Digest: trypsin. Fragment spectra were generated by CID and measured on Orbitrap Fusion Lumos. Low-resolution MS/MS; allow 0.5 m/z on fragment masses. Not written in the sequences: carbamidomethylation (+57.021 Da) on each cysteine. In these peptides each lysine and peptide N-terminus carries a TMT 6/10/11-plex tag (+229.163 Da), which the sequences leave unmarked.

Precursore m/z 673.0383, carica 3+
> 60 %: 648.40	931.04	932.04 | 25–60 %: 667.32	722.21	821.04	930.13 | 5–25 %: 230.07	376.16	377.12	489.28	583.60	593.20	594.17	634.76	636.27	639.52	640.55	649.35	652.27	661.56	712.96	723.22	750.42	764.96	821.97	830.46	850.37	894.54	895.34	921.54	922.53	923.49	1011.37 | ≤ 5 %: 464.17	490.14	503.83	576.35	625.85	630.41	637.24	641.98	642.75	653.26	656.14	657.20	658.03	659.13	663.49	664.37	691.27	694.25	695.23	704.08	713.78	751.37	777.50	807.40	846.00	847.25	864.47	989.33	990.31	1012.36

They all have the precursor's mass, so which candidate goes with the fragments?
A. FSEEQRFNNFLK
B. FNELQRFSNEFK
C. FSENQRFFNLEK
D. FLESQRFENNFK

FSEEQRFNNFLK, labeled A. Matches (b and y ions) = 19 for A, 6 for B, 8 for C and 9 for D.

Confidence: confident, 99%
Assigned peaks: 376.16 is y1; 464.17 is b2; 489.28 is y2; 490.14 is y2 isotope; 503.83 is b6 2+; 593.20 is b3; 594.17 is b3 isotope; 636.27 is y3; 637.24 is y3 isotope; 648.40 is y8 2+; 667.32 is precursor-H2O 3+; 691.27 is b9 2+; 712.96 is y9 2+; 722.21 is b4; 723.22 is b4 isotope; 750.42 is y4; 751.37 is y4 isotope; 764.96 is b10 2+; 777.50 is y10 2+; 821.04 is y11 2+; 850.37 is b5; 864.47 is y5